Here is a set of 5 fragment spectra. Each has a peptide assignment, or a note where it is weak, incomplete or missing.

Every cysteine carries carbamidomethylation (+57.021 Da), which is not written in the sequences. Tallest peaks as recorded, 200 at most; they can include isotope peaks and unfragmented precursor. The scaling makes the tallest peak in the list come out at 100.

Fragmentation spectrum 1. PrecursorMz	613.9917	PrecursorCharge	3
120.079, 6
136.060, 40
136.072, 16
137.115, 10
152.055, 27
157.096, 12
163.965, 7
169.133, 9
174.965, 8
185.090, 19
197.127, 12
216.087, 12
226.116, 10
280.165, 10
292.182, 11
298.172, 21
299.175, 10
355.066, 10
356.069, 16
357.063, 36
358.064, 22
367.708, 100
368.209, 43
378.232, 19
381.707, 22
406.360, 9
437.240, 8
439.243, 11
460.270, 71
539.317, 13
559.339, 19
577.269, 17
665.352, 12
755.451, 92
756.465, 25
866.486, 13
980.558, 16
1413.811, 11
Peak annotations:
| m/z | ion |
|---|---|
| 292.182 | y2 +HK[Label:13C(6)15N(2)] |
| 460.270 | y4 +PA |
| 559.339 | y5 +V |
| 755.451 | y7 +PV |
| 378.232 | y7^2+ |
| 980.558 | y9 +PQ |
| 185.090 | b2 +SP |
| 298.172 | b3 +L |
| 539.317 | b6 +LAG |
| 137.115 | y1-H2O |
| 866.486 | y8-NH3 |
| 665.352 | b8-H3PO4 |
| 157.096 | a2 |
| 169.133 | int(PV-CO) |
| 197.127 | int(PV) |
| 226.116 | int(PQ) |
| 299.175 | b3 isotope |
| 756.465 | y7 isotope |
Matches:
1) SPLLAGGS[Phospho]PPQPVVPAHK[Label:13C(6)15N(2)] (prob. 90%)
2) S[Phospho]PLLAGGSPPQPVVPAHK[Label:13C(6)15N(2)] (prob. 5%)

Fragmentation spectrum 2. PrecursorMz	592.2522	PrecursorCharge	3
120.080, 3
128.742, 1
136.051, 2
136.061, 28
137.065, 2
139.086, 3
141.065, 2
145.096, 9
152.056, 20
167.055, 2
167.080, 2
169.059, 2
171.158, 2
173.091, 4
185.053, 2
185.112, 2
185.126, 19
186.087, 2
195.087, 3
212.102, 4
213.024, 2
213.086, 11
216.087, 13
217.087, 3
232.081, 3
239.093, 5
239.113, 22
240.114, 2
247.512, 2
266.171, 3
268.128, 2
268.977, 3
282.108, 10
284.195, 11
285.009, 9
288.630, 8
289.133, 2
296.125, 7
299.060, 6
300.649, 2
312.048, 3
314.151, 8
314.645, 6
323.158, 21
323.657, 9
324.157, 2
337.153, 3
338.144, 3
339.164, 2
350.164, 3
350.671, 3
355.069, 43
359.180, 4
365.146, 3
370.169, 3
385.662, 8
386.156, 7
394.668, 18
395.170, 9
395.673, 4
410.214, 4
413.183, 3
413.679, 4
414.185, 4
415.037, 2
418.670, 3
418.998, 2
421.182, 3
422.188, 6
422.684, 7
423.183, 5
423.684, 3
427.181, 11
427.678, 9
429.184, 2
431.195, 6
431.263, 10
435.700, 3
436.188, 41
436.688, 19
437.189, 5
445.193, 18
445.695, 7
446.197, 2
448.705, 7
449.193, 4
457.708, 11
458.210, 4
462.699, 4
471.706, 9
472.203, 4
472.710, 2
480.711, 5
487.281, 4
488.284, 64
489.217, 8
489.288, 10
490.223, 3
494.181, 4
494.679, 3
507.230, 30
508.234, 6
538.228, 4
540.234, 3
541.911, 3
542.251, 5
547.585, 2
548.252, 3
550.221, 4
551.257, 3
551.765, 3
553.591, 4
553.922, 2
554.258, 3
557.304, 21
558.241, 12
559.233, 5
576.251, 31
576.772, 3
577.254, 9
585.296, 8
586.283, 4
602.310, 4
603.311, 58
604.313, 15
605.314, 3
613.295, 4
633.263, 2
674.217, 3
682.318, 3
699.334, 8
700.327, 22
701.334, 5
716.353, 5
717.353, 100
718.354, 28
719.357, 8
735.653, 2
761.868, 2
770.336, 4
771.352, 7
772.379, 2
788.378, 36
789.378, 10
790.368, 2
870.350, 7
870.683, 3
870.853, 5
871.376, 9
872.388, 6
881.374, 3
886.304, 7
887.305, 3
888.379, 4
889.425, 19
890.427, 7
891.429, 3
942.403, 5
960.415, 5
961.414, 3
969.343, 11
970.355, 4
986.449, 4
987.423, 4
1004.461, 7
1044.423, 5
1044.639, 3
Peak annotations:
| m/z | ion |
|---|---|
| 185.126 | y1 +R[Label:13C(6)15N(4)] |
| 284.195 | y2 +V |
| 431.263 | y3 +F |
| 488.284 | y4 +G |
| 603.311 | y5 +D |
| 717.353 | y6 +N |
| 359.180 | y6^2+ |
| 889.425 | y8 +TA |
| 1004.461 | y9 +D |
| 551.257 | y10^2+ +P |
| 239.113 | b2 +HT |
| 507.230 | b5 +GPN |
| 674.217 | b6 +S[Phospho] |
| 886.304 | b8 +PD |
| 494.181 | b9^2+ +T |
| 585.296 | y5-H2O |
| 586.283 | y5-NH3 |
| 699.334 | y6-H2O |
| 700.327 | y6-NH3 |
| 350.671 | y6-NH3^2+ |
| 771.352 | y7-NH3 |
| 986.449 | y9-H2O |
| 542.251 | y10-H2O^2+ |
| 489.217 | b5-H2O |
| 576.251 | b6-H3PO4 |
| 288.630 | b6-H3PO4^2+ |
| 337.153 | b7-H3PO4^2+ |
| 394.668 | b8-H3PO4^2+ |
| 969.343 | b9-H2O |
| 445.193 | b9-H3PO4^2+ |
| 960.415 | b10-H3PO4 |
| 480.711 | b10-H3PO4^2+ |
| 145.096 | int(TA-CO) |
| 173.091 | int(TA) |
| 186.087 | int(AN) |
| 212.102 | int(PN) |
| 213.086 | int(PD) |
| 370.169 | int(TGPN) |
| 120.080 | imm(F) |
| 240.114 | b2 isotope |
| 289.133 | b6-H3PO4^2+ isotope |
| 395.170 | b8-H3PO4^2+ isotope |
| 395.673 | b8-H3PO4^2+ 2nd isotope |
| 445.695 | b9-H3PO4^2+ isotope |
| 446.197 | b9-H3PO4^2+ 2nd isotope |
| 489.288 | y4 isotope |
| 490.223 | b5-H2O isotope |
| 494.679 | b9^2+ isotope |
| 508.234 | b5 isotope |
| 551.765 | y10^2+ isotope |
| 577.254 | b6-H3PO4 isotope |
| 604.313 | y5 isotope |
| 605.314 | y5 2nd isotope |
| 701.334 | y6-NH3 isotope |
| 718.354 | y6 isotope |
| 719.357 | y6 2nd isotope |
| 887.305 | b8 isotope |
| 890.427 | y8 isotope |
| 891.429 | y8 2nd isotope |
| 961.414 | b10-H3PO4 isotope |
| 970.355 | b9-H2O isotope |
Matches:
1) HTGPNS[Phospho]PDTANDGFVR[Label:13C(6)15N(4)] (prob. 99%)

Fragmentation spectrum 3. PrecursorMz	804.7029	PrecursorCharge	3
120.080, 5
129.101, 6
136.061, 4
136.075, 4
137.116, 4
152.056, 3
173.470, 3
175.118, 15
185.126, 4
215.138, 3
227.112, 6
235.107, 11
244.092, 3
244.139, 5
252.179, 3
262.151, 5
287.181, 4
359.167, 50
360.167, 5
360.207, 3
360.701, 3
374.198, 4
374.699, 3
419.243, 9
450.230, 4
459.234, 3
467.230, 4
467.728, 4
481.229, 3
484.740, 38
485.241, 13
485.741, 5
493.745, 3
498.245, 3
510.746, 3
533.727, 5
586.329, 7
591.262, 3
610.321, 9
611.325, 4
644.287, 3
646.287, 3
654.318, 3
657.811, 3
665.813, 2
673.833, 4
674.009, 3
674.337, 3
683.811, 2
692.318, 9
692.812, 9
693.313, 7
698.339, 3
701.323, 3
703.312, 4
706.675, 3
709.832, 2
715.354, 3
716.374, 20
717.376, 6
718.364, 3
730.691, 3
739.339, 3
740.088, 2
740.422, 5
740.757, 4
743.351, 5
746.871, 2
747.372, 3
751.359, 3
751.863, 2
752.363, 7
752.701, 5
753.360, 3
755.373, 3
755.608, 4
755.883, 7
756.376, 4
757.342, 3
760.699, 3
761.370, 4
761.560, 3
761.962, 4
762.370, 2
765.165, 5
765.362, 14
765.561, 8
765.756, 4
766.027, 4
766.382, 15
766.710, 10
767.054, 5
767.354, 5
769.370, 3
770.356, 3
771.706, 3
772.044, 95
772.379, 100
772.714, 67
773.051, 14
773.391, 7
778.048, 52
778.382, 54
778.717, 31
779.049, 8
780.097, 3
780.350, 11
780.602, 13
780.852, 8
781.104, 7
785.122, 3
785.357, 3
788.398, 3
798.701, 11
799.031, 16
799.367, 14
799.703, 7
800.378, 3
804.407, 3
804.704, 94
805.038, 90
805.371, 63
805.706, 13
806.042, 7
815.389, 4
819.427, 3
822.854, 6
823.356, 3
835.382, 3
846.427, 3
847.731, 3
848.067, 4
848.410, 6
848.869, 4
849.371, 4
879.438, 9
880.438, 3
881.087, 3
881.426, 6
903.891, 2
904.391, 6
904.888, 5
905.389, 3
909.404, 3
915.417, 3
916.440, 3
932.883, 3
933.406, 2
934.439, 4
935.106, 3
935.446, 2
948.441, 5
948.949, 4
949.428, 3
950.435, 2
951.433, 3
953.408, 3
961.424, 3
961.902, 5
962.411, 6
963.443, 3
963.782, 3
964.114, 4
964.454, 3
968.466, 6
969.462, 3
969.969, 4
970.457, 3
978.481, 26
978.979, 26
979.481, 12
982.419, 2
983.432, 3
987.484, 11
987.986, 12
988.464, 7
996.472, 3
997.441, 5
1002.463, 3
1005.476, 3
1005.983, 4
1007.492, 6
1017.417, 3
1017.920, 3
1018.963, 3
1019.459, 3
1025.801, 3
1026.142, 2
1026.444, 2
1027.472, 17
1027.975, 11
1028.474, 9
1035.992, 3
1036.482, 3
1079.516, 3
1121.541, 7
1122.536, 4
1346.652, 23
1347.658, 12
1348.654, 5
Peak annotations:
| m/z | ion |
|---|---|
| 175.118 | y1 +R |
| 419.243 | y3 +LM |
| 716.374 | y6 +PAE |
| 879.438 | y7 +Y |
| 1007.492 | y8 +Q |
| 1121.541 | y9 +N |
| 1346.652 | y11 +PQ |
| 673.833 | y11^2+ |
| 757.342 | y12^2+ +S[Phospho] |
| 835.382 | y13^2+ +R |
| 1027.472 | y17^2+ |
| 244.139 | b2 +SR |
| 359.167 | b3 +D |
| 644.287 | b6 +PGM |
| 743.351 | b7 +V |
| 450.230 | b8^2+ +R |
| 533.727 | b9^2+ +S[Phospho] |
| 646.287 | b11^2+ +PQ |
| 703.312 | b12^2+ +N |
| 848.869 | b14^2+ +QY |
| 997.441 | b17^2+ +PAE |
| 978.481 | y17-H3PO4^2+ |
| 1018.963 | y17-NH3^2+ |
| 1035.992 | y18-H3PO4^2+ |
| 227.112 | b2-NH3 |
| 881.426 | b8-H2O |
| 968.466 | b9-H3PO4 |
| 484.740 | b9-H3PO4^2+ |
| 654.318 | b12-H3PO4^2+ |
| 948.441 | b17-H3PO4^2+ |
| 715.354 | a7 |
| 772.044 | p-H3PO4^3+ |
| 798.701 | p-H2O^3+ |
| 804.704 | p^3+ |
| 136.075 | imm(Y) |
| 360.167 | b3 isotope |
| 485.241 | b9-H3PO4^2+ isotope |
| 485.741 | b9-H3PO4^2+ 2nd isotope |
| 674.337 | y11^2+ isotope |
| 717.376 | y6 isotope |
| 772.379 | p-H3PO4^3+ isotope |
| 772.714 | p-H3PO4^3+ 2nd isotope |
| 773.051 | p-H3PO4^3+ 3rd isotope |
| 799.031 | p-H2O^3+ isotope |
| 799.367 | p-H2O^3+ 2nd isotope |
| 799.703 | p-H2O^3+ 3rd isotope |
| 805.038 | p^3+ isotope |
| 805.371 | p^3+ 2nd isotope |
| 805.706 | p^3+ 3rd isotope |
| 849.371 | b14^2+ isotope |
| 880.438 | y7 isotope |
| 948.949 | b17-H3PO4^2+ isotope |
| 969.462 | b9-H3PO4 isotope |
| 970.457 | b9-H3PO4 2nd isotope |
| 978.979 | y17-H3PO4^2+ isotope |
| 979.481 | y17-H3PO4^2+ 2nd isotope |
| 1019.459 | y17-NH3^2+ isotope |
| 1027.975 | y17^2+ isotope |
| 1028.474 | y17^2+ 2nd isotope |
| 1036.482 | y18-H3PO4^2+ isotope |
| 1122.536 | y9 isotope |
| 1347.658 | y11 isotope |
| 1348.654 | y11 2nd isotope |
Matches:
1) SRDPGMVRS[Phospho]PQNQYPAELMR (prob. 99%)

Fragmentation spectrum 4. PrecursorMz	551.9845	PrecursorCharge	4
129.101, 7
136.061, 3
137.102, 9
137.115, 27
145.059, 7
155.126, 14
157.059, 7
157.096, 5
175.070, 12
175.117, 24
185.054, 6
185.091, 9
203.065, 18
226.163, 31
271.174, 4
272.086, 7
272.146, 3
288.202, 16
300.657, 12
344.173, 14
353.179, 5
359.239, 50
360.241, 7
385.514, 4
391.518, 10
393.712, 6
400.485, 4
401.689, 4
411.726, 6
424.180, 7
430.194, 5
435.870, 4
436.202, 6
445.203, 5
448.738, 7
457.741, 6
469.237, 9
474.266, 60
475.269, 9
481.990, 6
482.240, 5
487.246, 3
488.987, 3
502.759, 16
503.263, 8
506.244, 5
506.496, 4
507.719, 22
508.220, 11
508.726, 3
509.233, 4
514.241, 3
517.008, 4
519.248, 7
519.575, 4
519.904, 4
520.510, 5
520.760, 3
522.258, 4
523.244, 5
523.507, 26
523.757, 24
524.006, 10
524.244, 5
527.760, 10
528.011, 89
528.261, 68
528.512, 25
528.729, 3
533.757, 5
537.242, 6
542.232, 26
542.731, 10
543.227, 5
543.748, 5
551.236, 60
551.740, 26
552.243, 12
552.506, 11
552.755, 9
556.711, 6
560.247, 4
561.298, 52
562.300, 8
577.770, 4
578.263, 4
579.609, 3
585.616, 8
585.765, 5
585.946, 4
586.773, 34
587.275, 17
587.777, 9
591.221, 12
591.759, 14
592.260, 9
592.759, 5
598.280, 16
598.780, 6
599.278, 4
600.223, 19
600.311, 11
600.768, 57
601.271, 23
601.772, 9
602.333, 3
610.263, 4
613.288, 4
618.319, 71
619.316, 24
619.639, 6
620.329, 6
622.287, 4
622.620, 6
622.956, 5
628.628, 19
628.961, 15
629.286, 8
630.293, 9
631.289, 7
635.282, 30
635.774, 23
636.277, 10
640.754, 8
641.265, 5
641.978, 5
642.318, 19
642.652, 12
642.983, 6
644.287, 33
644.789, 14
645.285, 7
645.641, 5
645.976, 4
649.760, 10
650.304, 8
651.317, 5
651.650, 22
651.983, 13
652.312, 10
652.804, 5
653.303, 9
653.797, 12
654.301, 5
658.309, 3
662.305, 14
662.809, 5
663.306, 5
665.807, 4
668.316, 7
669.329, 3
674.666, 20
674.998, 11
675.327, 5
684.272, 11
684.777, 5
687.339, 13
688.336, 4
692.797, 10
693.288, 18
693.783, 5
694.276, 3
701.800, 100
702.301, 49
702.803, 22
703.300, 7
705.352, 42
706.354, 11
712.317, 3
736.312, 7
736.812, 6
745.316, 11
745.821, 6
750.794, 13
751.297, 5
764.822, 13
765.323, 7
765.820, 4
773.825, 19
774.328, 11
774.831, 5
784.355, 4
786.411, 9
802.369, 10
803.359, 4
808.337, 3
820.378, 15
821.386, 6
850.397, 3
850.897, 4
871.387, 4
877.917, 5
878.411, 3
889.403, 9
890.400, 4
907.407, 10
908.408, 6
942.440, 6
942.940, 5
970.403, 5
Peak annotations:
| m/z | ion |
|---|---|
| 175.117 | y1 +R |
| 288.202 | y2 +L |
| 359.239 | y3 +A |
| 474.266 | y4 +D |
| 561.298 | y5 +S |
| 618.319 | y6 +G |
| 705.352 | y7 +S |
| 353.179 | y7^2+ |
| 820.378 | y8 +D |
| 907.407 | y9 +S |
| 556.711 | b10^2+ |
| 600.223 | b11^2+ +S |
| 400.485 | b11^3+ |
| 649.760 | b12^2+ +V |
| 750.794 | b14^2+ +SD |
| 271.174 | y2-NH3 |
| 272.146 | y5-H2O^2+ |
| 600.311 | y6-H2O |
| 300.657 | y6-H2O^2+ |
| 687.339 | y7-H2O |
| 344.173 | y7-H2O^2+ |
| 802.369 | y8-H2O |
| 803.359 | y8-NH3 |
| 401.689 | y8-H2O^2+ |
| 889.403 | y9-H2O |
| 445.203 | y9-H2O^2+ |
| 542.232 | b5-H3PO4 |
| 507.719 | b10-H3PO4^2+ |
| 591.221 | b11-H2O^2+ |
| 600.768 | b12-H3PO4^2+ |
| 640.754 | b12-H2O^2+ |
| 644.287 | b13-H3PO4^2+ |
| 684.272 | b13-H2O^2+ |
| 701.800 | b14-H3PO4^2+ |
| 745.316 | b15-H3PO4^2+ |
| 773.825 | b16-H3PO4^2+ |
| 145.059 | int(SG) |
| 175.070 | int(DS-CO) |
| 185.054 | int(DS-H2O) |
| 203.065 | int(DS) |
| 360.241 | y3 isotope |
| 475.269 | y4 isotope |
| 508.220 | b10-H3PO4^2+ isotope |
| 508.726 | b10-H3PO4^2+ 2nd isotope |
| 509.233 | b10-H3PO4^2+ 3rd isotope |
| 543.227 | b5-H3PO4 isotope |
| 562.300 | y5 isotope |
| 601.271 | b12-H3PO4^2+ isotope |
| 601.772 | b12-H3PO4^2+ 2nd isotope |
| 619.316 | y6 isotope |
| 620.329 | y6 2nd isotope |
| 641.265 | b12-H2O^2+ isotope |
| 644.789 | b13-H3PO4^2+ isotope |
| 645.285 | b13-H3PO4^2+ 2nd isotope |
| 684.777 | b13-H2O^2+ isotope |
| 688.336 | y7-H2O isotope |
| 702.301 | b14-H3PO4^2+ isotope |
| 702.803 | b14-H3PO4^2+ 2nd isotope |
| 703.300 | b14-H3PO4^2+ 3rd isotope |
| 706.354 | y7 isotope |
| 745.821 | b15-H3PO4^2+ isotope |
| 751.297 | b14^2+ isotope |
| 774.328 | b16-H3PO4^2+ isotope |
| 774.831 | b16-H3PO4^2+ 2nd isotope |
| 821.386 | y8 isotope |
| 890.400 | y9-H2O isotope |
| 908.408 | y9 isotope |
Matches:
1) NS[Phospho]SRDSGRGDSVSDSGSDALR (prob. 45%)
2) NSS[Phospho]RDSGRGDSVSDSGSDALR (prob. 40%)
3) NSSRDS[Phospho]GRGDSVSDSGSDALR (prob. 15%)

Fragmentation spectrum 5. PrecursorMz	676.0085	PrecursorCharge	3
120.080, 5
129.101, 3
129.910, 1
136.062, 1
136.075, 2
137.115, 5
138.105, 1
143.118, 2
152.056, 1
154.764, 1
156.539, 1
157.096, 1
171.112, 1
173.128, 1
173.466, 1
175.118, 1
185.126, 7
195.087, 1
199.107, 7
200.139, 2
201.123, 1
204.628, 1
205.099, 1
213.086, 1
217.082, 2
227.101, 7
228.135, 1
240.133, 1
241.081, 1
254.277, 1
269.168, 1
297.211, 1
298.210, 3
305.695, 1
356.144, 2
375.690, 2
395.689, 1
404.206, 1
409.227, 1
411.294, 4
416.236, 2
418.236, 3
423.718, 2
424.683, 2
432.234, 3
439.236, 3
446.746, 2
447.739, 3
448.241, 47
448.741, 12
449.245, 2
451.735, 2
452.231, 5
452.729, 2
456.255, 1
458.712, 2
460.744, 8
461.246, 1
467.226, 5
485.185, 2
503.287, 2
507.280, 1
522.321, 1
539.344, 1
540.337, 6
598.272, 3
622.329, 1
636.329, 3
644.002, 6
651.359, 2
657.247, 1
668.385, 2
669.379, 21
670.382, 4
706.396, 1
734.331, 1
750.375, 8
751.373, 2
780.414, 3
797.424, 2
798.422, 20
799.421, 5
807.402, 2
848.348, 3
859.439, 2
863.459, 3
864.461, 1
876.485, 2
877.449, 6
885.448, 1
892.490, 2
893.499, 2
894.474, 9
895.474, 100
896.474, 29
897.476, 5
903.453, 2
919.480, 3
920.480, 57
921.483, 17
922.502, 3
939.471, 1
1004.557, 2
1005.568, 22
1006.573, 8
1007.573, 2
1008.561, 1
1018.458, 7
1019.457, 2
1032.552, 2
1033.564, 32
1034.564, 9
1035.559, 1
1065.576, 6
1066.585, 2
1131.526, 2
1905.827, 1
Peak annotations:
| m/z | ion |
|---|---|
| 185.126 | y1 +R[Label:13C(6)15N(4)] |
| 298.210 | y2 +L |
| 411.294 | y3 +L |
| 540.337 | y4 +E |
| 669.379 | y5 +E |
| 798.422 | y6 +E |
| 895.474 | y7 +P |
| 448.241 | y7^2+ |
| 1008.561 | y8 +I |
| 1065.576 | y9 +G |
| 848.348 | b7 |
| 424.683 | b7^2+ |
| 1018.458 | b9 +LG |
| 522.321 | y4-H2O |
| 780.414 | y6-H2O |
| 439.236 | y7-H2O^2+ |
| 636.329 | b6-H3PO4 |
| 750.375 | b7-H3PO4 |
| 375.690 | b7-H3PO4^2+ |
| 863.459 | b8-H3PO4 |
| 432.234 | b8-H3PO4^2+ |
| 920.480 | b9-H3PO4 |
| 460.744 | b9-H3PO4^2+ |
| 1033.564 | b10-H3PO4 |
| 143.118 | int(LG-CO) |
| 171.112 | int(LG) |
| 199.107 | int(PE-CO) |
| 200.139 | int(NL-CO) |
| 227.101 | int(PE) |
| 228.135 | int(NL) |
| 356.144 | int(PEE) |
| 485.185 | int(PEEE) |
| 598.272 | int(PEEEL) |
| 448.741 | y7^2+ isotope |
| 449.245 | y7^2+ 2nd isotope |
| 461.246 | b9-H3PO4^2+ isotope |
| 670.382 | y5 isotope |
| 751.373 | b7-H3PO4 isotope |
| 799.421 | y6 isotope |
| 864.461 | b8-H3PO4 isotope |
| 896.474 | y7 isotope |
| 897.476 | y7 2nd isotope |
| 921.483 | b9-H3PO4 isotope |
| 1019.457 | b9 isotope |
| 1034.564 | b10-H3PO4 isotope |
| 1035.559 | b10-H3PO4 2nd isotope |
| 1066.585 | y9 isotope |
Matches:
1) AS[Phospho]SR[Label:13C(6)15N(4)]LENLGIPEEELLR[Label:13C(6)15N(4)] (prob. 75%)
2) ASS[Phospho]R[Label:13C(6)15N(4)]LENLGIPEEELLR[Label:13C(6)15N(4)] (prob. 25%)

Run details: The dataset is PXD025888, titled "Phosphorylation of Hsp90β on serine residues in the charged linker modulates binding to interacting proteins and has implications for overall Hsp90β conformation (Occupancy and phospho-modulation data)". Taxon: Homo sapiens. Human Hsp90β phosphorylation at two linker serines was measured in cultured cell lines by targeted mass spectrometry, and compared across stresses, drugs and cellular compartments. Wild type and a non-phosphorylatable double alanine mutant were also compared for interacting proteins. Which instrument? Orbitrap Fusion.